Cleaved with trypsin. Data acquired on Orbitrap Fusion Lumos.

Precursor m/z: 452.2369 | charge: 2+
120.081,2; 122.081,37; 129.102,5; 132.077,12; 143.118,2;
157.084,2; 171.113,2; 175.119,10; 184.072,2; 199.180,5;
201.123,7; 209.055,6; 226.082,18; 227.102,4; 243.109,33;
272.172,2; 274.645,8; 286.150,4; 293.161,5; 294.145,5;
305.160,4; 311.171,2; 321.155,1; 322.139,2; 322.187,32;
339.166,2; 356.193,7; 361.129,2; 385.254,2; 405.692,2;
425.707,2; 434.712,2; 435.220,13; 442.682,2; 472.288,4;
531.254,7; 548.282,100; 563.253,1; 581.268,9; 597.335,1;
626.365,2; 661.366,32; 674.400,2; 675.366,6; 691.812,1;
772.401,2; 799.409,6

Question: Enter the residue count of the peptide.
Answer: The peptide is 7 residues long.

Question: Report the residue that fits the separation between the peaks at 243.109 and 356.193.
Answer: The spacing of 113.084 matches leucine or isoleucine (L/I), whose residue mass is 113.084.

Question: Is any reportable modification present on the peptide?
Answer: No modification to report.

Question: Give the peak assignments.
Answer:
- 175.12: y(1) +R
- 322.19: y(2) +F
- 548.28: y(4) +PE
- 274.65: y(4)++
- 661.37: y(5) +I
- 243.11: b(2) +NQ
- 356.19: b(3) +I
- 305.16: y(2)-NH3
- 531.25: y(4)-NH3
- 772.40: y(6)-NH3
- 226.08: b(2)-NH3
- 339.17: b(3)-NH3
- 227.10: int PE
- 120.08: imm(F)

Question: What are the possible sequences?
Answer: NQIPEFR
Reliability: fairly high, 90%

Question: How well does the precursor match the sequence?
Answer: From the calculated m/z, 452.2378, an error of -2.0 ppm follows.

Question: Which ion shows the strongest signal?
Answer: The peak at m/z 548.282 belongs to y(4), i.e. the last 4 residues (PEFR), charge 1+.